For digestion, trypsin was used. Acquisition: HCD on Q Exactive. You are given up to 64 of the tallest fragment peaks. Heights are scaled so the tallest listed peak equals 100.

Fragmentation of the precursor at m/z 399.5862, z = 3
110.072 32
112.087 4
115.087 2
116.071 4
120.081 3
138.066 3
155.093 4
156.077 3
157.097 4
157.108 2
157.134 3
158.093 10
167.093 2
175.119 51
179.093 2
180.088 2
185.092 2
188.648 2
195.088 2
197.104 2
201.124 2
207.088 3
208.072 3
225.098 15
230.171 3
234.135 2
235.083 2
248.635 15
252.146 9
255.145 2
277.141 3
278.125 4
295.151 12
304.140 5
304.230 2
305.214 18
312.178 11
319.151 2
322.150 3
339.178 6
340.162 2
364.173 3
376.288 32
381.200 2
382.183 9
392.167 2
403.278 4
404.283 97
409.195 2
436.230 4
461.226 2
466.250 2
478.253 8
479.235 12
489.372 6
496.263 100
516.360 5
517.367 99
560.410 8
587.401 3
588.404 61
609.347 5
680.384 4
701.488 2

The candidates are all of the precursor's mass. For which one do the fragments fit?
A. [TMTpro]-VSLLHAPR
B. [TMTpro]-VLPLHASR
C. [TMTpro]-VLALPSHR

Candidate C: [TMTpro]-VLALPSHR.

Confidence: 0.99
Matched peaks: 175.119 = y1 | 312.178 = y2 | 496.263 = y4 | 248.635 = y4++ | 609.347 = y5 | 680.384 = y6 | 404.283 = b1 | 517.367 = b2 | 588.404 = b3 | 701.488 = b4 | 157.108 = y1-H2O | 158.093 = y1-NH3 | 295.151 = y2-NH3 | 381.200 = y3-H2O | 382.183 = y3-NH3 | 478.253 = y4-H2O | 479.235 = y4-NH3 | 376.288 = a1 | 489.372 = a2 | 560.410 = a3 | 157.097 = int. PS-CO | 185.092 = int. PS | 197.104 = int. SH-CO | 207.088 = int. SH-H2O | 225.098 = int. SH | 304.140 = int. PSH-H2O | 322.150 = int. PSH | 110.072 = immonium H | 112.087 = immonium R-NH3 | 305.214 = tag ion